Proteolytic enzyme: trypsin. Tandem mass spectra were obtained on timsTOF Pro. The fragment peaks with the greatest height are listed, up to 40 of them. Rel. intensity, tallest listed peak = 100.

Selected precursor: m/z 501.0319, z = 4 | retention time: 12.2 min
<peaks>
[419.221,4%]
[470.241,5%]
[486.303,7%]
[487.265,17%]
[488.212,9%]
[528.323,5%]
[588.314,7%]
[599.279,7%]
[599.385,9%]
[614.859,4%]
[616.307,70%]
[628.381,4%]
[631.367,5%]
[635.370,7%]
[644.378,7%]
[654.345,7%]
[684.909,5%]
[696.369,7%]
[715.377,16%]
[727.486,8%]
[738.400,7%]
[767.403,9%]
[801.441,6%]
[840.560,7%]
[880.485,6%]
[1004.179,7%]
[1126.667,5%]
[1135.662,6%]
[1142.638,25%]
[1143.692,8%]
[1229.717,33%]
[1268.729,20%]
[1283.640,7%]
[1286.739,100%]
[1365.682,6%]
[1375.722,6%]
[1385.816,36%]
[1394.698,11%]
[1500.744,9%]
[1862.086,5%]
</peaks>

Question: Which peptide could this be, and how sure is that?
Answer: KPNFEVGSSSQLKLPNKK (99%)

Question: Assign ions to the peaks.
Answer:
470.241: b4-NH3
486.303: y4
487.265: b4
488.212: int. PNFE
588.314: a5
599.279: b5-NH3
599.385: y5
616.307: b5
715.377: b6
727.486: y6
840.560: y7
1229.717: y11
1268.729: y12-H2O
1286.739: y12
1385.816: y13

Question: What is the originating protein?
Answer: Anamorsin (Ciapin1, Q8WTY4), residues 163 to 180.

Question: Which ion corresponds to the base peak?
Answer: Identity of m/z 1286.739: y12 - the last 12 residues (GSSSQLKLPNKK), charge 1+.

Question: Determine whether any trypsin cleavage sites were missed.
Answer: Yes; the enzyme missed 2, after K13 and K17.

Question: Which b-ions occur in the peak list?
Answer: b4, b5 and b6.